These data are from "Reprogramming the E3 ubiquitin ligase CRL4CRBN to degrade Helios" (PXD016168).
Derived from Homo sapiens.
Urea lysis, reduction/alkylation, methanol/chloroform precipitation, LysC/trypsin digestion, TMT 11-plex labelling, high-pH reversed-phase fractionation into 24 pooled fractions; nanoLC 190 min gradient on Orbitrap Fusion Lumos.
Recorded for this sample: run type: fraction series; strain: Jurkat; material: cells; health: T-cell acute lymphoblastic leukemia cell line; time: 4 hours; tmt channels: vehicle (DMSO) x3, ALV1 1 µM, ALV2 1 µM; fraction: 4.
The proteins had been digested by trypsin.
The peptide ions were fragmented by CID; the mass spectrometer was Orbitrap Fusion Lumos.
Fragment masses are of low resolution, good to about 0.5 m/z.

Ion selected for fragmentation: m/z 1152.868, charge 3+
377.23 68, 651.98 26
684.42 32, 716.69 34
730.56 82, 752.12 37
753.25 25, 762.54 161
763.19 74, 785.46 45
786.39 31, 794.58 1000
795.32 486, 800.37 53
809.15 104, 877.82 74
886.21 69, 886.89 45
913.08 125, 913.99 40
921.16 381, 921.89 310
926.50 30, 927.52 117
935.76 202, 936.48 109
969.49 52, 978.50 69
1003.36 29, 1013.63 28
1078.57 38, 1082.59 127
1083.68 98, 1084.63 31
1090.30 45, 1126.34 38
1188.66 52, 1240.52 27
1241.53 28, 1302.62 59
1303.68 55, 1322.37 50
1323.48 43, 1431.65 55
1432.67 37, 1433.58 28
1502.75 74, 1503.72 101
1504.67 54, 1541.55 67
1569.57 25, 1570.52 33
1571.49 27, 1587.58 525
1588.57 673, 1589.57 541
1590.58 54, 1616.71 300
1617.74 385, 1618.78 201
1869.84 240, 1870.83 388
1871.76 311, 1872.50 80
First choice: [TMT6plex]-FPPLGGGGGIGYEANPGVPPATMSGSM[Oxidation]MGSDM[Oxidation]R (30%); alternatively [TMT6plex]-FPPLGGGGGIGYEANPGVPPATMSGSM[Oxidation]M[Oxidation]GSDMR (30%); alternatively [TMT6plex]-FPPLGGGGGIGYEANPGVPPATMSGSMM[Oxidation]GSDM[Oxidation]R (25%); alternatively something else (15%)
The doubt is over which residue is modified.
Protein: Splicing factor, proline- and glutamine-rich (SFPQ, P23246)
Species: Homo sapiens
Precursor neutral mass: 3455.582 Da
Fragment assignments for the leading candidate:
y9 1003.36
y10 1090.30
y12 1322.37
y15 1587.58
y15^2+ 794.58
y18^2+ 921.16
y20^2+ 1013.63
b1 377.23
b4 684.42
b9 969.49
b10 1082.59
b12 1302.62
b13 1431.65
b14 1502.75
b15 1616.71
b15^2+ 809.15
b17^2+ 886.21
b18 1869.84
b18^2+ 935.76
y15-H2O 1569.57
y15-NH3 1570.52
b18-H2O^2+ 926.50
b10 isotope 1083.68
b12 isotope 1303.68
y12 isotope 1323.48
b13 isotope 1432.67
y15-NH3 isotope 1571.49